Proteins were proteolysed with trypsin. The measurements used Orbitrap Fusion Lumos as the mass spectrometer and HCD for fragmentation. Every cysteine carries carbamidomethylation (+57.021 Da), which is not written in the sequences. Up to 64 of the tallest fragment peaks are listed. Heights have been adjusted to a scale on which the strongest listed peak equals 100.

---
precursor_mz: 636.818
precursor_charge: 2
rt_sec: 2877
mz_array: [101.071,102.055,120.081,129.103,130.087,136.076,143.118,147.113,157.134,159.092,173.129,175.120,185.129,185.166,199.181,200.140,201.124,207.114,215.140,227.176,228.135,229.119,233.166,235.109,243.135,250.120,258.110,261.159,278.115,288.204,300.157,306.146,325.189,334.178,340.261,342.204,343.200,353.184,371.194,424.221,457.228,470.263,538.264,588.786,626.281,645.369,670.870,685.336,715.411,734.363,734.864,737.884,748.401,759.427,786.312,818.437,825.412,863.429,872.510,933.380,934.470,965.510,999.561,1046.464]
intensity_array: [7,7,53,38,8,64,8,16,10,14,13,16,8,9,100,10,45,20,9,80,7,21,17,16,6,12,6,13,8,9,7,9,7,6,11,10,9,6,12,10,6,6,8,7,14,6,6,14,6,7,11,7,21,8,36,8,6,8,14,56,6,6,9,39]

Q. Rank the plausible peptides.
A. LLIFCSDYNK
Est. probability: 99%
Close rivals: none

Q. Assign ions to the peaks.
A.
y1 147.113
y2 261.159
y3 424.221
y5 626.281
y6 786.312
y7 933.380
y8 1046.464
b2 227.176
b3 340.261
y1-H2O 129.103
y1-NH3 130.087
a2 199.181
int(YN-CO) 250.120
int(YN) 278.115
immonium F 120.081
immonium Y 136.076